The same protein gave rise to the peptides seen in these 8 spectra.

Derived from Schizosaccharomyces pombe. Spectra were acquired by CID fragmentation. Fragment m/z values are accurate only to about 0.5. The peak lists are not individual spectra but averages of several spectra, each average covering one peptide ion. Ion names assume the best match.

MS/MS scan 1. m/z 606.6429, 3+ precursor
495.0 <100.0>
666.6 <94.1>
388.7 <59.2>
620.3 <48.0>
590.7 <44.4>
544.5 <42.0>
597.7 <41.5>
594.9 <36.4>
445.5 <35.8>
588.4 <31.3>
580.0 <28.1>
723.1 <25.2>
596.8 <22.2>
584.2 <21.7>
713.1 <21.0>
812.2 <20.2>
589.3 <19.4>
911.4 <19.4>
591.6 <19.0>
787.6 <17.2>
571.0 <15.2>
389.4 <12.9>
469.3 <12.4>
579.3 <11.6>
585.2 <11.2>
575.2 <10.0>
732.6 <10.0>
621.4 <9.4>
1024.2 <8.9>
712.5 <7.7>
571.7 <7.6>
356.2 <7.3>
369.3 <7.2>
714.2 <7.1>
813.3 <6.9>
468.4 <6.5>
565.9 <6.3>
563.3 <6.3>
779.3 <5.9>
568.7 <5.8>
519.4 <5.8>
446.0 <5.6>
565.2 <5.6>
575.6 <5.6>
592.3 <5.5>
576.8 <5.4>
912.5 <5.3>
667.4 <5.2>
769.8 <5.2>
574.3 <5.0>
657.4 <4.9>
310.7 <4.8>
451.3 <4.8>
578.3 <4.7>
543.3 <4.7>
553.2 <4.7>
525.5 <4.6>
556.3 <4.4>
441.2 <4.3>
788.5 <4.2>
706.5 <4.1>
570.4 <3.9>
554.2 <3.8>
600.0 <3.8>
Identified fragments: 620.3 y5; 388.7 y6(2+); 445.5 y7(2+); 495.0 y8(2+); 544.5 y9(2+); 666.6 y11(2+); 723.1 y12(2+); 787.6 y13(2+); 356.2 b3-H2O; 469.3 b4-H2O; 584.2 b5-H2O; 911.4 b8-H2O; 585.2 b5-H2O isotope; 621.4 y5 isotope; 912.5 b8-H2O isotope
Call: EDELDEVVLRPNPHR
Posterior probability: 99%

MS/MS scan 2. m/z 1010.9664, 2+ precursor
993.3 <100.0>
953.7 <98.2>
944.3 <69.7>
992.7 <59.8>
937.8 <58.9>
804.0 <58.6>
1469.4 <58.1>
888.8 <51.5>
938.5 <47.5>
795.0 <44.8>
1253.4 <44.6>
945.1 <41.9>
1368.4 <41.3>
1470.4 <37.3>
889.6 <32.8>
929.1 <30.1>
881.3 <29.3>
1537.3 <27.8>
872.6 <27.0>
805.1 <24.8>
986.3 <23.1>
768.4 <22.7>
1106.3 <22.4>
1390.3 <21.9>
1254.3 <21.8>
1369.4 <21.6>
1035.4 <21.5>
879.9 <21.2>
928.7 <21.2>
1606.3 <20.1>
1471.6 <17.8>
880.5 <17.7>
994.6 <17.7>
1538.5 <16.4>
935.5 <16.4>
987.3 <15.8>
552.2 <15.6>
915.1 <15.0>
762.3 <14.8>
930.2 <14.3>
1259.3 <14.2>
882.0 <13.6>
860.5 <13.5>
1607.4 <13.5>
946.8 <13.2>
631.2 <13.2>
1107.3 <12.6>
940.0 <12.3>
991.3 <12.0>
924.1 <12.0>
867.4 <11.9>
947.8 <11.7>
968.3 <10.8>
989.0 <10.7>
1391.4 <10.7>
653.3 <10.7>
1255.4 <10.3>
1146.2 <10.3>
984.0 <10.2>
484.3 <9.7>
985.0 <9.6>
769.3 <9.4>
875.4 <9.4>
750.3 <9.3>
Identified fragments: 484.3 y4; 631.2 y5; 762.3 y6; 875.4 y7; 1035.4 y8; 1106.3 y9; 1253.4 y10; 1368.4 y11; 1469.4 y12; 804.0 y13(2+); 860.5 y14(2+); 888.8 y15(2+); 953.7 y16(2+); 552.2 b5; 653.3 b6; 915.1 b8; 986.3 b9; 1146.2 b10; 1259.3 b11; 1390.3 b12; 1537.3 b13; 881.3 b15(2+); 937.8 b16(2+); 968.3 b9-H2O; 1606.3 b14-H2O or y13; 987.3 b9 isotope; 1107.3 y9 isotope; 1254.3 y10 isotope; 1369.4 y11 isotope; 1391.4 b12 isotope; 1470.4 y12 isotope; 1538.5 b13 isotope
Call: DEGLHTDFAC[Carbamidomethyl]LMFSHLK
Posterior probability: 99%

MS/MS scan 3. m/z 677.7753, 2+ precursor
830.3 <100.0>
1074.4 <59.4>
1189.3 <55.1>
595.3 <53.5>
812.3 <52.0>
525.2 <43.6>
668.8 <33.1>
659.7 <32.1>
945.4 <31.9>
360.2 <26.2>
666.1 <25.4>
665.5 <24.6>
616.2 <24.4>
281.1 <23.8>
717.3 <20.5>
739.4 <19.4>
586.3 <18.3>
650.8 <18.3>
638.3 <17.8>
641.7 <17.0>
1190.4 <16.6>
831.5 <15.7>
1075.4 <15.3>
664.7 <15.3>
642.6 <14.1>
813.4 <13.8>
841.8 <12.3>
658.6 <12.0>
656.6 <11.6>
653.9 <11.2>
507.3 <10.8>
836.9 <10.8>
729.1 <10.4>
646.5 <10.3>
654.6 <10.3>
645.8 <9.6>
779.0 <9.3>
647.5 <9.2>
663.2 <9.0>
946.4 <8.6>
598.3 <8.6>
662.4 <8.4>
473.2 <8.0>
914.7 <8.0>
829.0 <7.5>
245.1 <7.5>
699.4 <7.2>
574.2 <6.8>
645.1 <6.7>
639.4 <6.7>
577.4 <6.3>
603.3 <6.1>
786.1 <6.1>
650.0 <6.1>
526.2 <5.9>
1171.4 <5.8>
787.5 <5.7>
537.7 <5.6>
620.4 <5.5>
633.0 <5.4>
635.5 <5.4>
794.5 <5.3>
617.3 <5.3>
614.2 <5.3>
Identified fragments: 281.1 y2; 525.2 y4; 638.3 y5; 739.4 y6; 616.2 b5; 717.3 b6; 830.3 b7; 945.4 b8; 473.2 b8(2+); 1074.4 b9; 537.7 b9(2+); 595.3 b10(2+); 598.3 b5-H2O; 699.4 b6-H2O; 812.3 b7-H2O; 1171.4 b10-H2O; 668.8 precursor-H2O(2+); 526.2 y4 isotope; 617.3 b5 isotope; 639.4 y5 isotope; 813.4 b7-H2O isotope; 946.4 b8 isotope; 1075.4 b9 isotope
Call: DDHTFTIDEDF
Posterior probability: 99%

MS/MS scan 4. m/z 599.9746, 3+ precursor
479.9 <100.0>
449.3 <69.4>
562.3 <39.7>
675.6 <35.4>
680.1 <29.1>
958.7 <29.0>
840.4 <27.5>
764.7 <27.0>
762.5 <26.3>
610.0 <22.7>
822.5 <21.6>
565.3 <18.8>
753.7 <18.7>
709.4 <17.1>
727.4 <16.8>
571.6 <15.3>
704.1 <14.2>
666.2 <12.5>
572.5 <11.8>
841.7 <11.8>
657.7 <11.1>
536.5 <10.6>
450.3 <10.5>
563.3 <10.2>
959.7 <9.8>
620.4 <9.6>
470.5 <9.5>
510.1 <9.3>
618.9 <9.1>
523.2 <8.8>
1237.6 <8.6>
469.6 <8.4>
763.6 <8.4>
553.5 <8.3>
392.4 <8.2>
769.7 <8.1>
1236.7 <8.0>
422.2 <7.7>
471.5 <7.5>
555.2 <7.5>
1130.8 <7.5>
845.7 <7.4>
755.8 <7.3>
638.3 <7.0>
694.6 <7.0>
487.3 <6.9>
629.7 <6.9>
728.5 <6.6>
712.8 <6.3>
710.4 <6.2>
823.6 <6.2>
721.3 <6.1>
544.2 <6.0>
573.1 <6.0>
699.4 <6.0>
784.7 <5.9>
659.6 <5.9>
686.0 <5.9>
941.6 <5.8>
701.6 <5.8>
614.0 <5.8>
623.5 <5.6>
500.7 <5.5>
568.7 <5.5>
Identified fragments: 392.4 y3; 449.3 y4; 762.5 y7; 958.7 y9; 479.9 y9(2+); 536.5 y10(2+); 629.7 y12(2+); 680.1 y13(2+); 753.7 y14(2+); 727.4 b6; 840.4 b7; 469.6 b8(2+); 1236.7 b11; 618.9 b11(2+); 704.1 b13(2+); 769.7 b14(2+); 941.6 y9-NH3; 620.4 y12-H2O(2+); 422.2 b3-H2O; 523.2 b4-H2O; 638.3 b5-H2O; 709.4 b6-H2O; 822.5 b7-H2O; 553.5 b10-H2O(2+); 610.0 b11-H2O(2+); 699.4 a6; 562.3 y5 or b10(2+); 675.6 b12(2+) or y6; 450.3 y4 isotope; 710.4 b6-H2O isotope; 728.5 b6 isotope; 763.6 y7 isotope; 823.6 b7-H2O isotope; 959.7 y9 isotope
Call: EYFTDALPVSLLGMNK
Posterior probability: 99%

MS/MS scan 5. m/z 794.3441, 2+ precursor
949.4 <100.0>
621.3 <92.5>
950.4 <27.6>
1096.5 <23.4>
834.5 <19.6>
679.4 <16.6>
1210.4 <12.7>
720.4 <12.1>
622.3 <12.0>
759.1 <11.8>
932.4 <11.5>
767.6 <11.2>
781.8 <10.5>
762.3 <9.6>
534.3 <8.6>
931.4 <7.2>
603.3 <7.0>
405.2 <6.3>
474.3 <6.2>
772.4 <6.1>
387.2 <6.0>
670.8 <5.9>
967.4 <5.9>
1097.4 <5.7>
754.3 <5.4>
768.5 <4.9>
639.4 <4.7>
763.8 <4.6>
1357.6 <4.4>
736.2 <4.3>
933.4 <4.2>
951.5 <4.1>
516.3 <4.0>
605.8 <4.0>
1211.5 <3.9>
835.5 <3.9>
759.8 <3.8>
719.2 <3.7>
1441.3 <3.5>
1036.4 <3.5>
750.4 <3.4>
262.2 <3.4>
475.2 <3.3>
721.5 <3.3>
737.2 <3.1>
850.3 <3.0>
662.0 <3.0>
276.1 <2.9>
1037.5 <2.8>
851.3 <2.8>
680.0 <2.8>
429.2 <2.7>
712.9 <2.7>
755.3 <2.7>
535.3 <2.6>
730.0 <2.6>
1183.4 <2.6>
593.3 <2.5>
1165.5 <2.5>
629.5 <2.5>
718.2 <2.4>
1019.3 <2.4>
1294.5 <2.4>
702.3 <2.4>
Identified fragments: 276.1 y2; 405.2 y3; 534.3 y4; 621.3 y5; 720.4 y6; 834.5 y7; 949.4 y8; 1096.5 y9; 1210.4 y10; 605.8 y10(2+); 1357.6 y11; 679.4 y11(2+); 730.0 y12(2+); 639.4 b5; 754.3 b6; 967.4 b8; 1183.4 b10; 387.2 y3-H2O; 516.3 y4-H2O; 603.3 y5-H2O; 702.3 y6-H2O; 931.4 y8-H2O; 932.4 y8-NH3; 474.3 b4-H2O; 850.3 b7-H2O; 1036.4 b9-H2O; 1165.5 b10-H2O; 1294.5 b11-H2O; 535.3 y4 isotope; 721.5 y6 isotope; 755.3 b6 isotope; 835.5 y7 isotope; 933.4 y8-NH3 isotope; 1097.4 y9 isotope; 1211.5 y10 isotope
Call: ETFNFDNVSEEEK
Posterior probability: 99%

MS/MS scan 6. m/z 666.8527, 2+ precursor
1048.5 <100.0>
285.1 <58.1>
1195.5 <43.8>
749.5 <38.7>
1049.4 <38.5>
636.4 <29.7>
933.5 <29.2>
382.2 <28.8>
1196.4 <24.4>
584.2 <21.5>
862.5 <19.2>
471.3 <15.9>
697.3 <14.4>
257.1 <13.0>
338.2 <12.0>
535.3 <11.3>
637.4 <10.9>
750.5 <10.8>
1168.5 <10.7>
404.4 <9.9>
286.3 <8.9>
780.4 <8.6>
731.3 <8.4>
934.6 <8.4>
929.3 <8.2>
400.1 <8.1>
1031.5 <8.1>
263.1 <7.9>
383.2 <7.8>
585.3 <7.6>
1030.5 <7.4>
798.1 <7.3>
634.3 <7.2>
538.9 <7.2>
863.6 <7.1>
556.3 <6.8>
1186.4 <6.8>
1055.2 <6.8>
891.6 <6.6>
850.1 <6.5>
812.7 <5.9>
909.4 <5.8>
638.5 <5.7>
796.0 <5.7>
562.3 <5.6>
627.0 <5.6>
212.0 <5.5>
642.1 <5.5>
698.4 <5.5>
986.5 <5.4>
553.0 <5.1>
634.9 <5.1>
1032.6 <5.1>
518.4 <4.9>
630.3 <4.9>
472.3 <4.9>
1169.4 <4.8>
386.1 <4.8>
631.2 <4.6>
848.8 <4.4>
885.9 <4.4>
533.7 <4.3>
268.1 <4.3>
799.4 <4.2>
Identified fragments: 404.4 y4; 535.3 y5; 636.4 y6; 749.5 y7; 862.5 y8; 933.5 y9; 1048.5 y10; 1195.5 y11; 285.1 b2; 400.1 b3; 471.3 b4; 584.2 b5; 697.3 b6; 929.3 b8; 986.5 b9; 1186.4 b11; 731.3 y7-H2O; 1030.5 y10-H2O; 1031.5 y10-NH3; 382.2 b3-H2O; 780.4 b7-H2O; 1168.5 b11-H2O; 257.1 a2; 556.3 a5; 383.2 b3-H2O isotope; 472.3 b4 isotope; 585.3 b5 isotope; 637.4 y6 isotope; 698.4 b6 isotope; 750.5 y7 isotope; 863.6 y8 isotope; 934.6 y9 isotope; 1032.6 y10-NH3 isotope; 1049.4 y10 isotope; 1169.4 b11-H2O isotope; 1196.4 y11 isotope
Call: HFDAILTMGSIK
Posterior probability: 99%

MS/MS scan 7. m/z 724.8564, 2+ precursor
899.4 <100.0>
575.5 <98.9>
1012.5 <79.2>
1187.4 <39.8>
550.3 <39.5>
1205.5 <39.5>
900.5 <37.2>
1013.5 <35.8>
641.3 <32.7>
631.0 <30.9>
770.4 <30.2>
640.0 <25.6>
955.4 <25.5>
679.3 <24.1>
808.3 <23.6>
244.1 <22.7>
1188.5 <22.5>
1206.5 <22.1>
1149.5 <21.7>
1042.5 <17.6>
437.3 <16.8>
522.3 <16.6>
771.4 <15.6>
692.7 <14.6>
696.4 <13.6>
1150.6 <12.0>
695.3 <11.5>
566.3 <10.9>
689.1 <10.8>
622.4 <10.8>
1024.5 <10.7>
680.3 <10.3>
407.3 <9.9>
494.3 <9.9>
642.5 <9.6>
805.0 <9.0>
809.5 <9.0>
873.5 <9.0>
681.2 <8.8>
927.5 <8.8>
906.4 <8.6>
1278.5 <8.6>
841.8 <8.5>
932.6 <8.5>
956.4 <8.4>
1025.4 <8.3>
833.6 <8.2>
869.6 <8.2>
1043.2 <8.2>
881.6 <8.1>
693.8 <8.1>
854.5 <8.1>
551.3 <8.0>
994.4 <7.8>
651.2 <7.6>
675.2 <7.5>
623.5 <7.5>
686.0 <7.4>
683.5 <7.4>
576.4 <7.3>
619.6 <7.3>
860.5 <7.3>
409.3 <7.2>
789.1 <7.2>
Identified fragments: 244.1 y2; 407.3 y3; 494.3 y4; 641.3 y5; 770.4 y6; 899.4 y7; 1012.5 y8; 1149.5 y9; 575.5 y9(2+); 1278.5 y10; 640.0 y10(2+); 696.4 y11(2+); 437.3 b4; 550.3 b5; 679.3 b6; 808.3 b7; 955.4 b8; 1042.5 b9; 1205.5 b10; 994.4 y8-H2O; 1024.5 b9-H2O; 409.3 a4; 522.3 a5; 551.3 b5 isotope; 680.3 b6 isotope; 771.4 y6 isotope; 900.5 y7 isotope; 956.4 b8 isotope; 1013.5 y8 isotope; 1025.4 b9-H2O isotope; 1150.6 y9 isotope; 1206.5 b10 isotope
Call: GLEHLEEFSYPK
Posterior probability: 99%

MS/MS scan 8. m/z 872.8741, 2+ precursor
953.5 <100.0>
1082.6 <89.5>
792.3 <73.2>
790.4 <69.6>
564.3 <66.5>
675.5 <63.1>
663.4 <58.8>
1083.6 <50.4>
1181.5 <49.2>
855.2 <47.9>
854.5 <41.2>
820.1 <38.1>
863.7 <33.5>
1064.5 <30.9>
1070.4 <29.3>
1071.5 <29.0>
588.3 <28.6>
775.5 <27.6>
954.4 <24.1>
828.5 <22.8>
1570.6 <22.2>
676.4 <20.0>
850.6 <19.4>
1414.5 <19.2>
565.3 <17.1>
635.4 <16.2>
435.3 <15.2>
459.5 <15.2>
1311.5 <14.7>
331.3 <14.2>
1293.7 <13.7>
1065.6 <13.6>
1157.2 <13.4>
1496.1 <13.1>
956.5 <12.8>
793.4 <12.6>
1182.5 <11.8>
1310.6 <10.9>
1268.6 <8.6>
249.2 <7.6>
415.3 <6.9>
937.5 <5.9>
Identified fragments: 331.3 y3; 459.5 y4; 588.3 y5; 675.5 y6; 790.4 y7; 953.5 y8; 1082.6 y9; 1181.5 y10; 1310.6 y11; 249.2 b2; 435.3 b4; 564.3 b5; 663.4 b6; 792.3 b7; 1070.4 b9; 1157.2 b10; 1414.5 b12; 1570.6 b14; 1293.7 y11-NH3; 937.5 b8-H2O; 1268.6 b11-H2O; 635.4 a6; 863.7 precursor-H2O(2+); 565.3 b5 isotope; 676.4 y6 isotope; 793.4 b7 isotope; 954.4 y8 isotope; 1083.6 y9 isotope; 1182.5 y10 isotope
Call: E[Glu->pyro-Glu]HGEEVEYDSEQGVR
Posterior probability: 99%

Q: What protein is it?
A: Ribonucleoside-diphosphate reductase small chain (suc22, P36603).

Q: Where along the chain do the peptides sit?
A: GLEHLEEFSYPK (2-13), EHGEEVEYDSEQGVR (14-28), ETFNFDNVSEEEK (37-49), EDELDEVVLRPNPHR (61-75), HFDAILTMGSIK (190-201), DEGLHTDFACLMFSHLK (262-278), EYFTDALPVSLLGMNK (299-314), DDHTFTIDEDF (381-391).

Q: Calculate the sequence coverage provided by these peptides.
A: They cover 28% of the protein, 111 of its 391 residues.